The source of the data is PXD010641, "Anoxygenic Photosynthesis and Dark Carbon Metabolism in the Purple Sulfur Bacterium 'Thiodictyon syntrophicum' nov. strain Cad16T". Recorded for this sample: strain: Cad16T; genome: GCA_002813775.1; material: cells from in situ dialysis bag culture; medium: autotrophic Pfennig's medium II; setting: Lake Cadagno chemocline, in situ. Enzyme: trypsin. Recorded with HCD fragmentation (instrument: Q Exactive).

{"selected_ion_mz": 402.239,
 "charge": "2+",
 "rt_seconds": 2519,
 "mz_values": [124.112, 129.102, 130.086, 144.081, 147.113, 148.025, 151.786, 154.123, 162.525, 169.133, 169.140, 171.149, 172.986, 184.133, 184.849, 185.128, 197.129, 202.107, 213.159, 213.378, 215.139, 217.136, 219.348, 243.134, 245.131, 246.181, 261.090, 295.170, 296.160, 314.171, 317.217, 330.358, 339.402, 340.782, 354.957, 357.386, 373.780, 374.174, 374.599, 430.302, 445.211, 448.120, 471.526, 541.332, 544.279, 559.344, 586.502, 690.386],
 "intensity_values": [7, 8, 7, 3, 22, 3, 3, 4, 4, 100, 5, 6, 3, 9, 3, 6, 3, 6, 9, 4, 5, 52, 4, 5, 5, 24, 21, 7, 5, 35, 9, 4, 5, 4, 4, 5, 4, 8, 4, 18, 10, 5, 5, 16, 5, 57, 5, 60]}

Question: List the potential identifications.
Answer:
* LMELAVK, 0.99

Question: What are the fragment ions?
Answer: 690.386: y6, 559.344: y5, 217.136: a2, 314.171: int. ELA, 246.181: y2, 147.113: y1, 261.090: int. ME, 430.302: y4, 541.332: y5-H2O, 445.211: int. MELA, 317.217: y3, 129.102: y1-H2O, 374.174: b3, 130.086: y1-NH3, 185.128: int. LA, 243.134: int. EL, 215.139: int. EL-CO, 245.131: b2, 296.160: int. ELA-H2O

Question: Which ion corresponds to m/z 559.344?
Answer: Assignment for m/z 559.344: y5, i.e. the last 5 residues (ELAVK), charge 1+.

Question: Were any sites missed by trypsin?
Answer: No missed cleavages.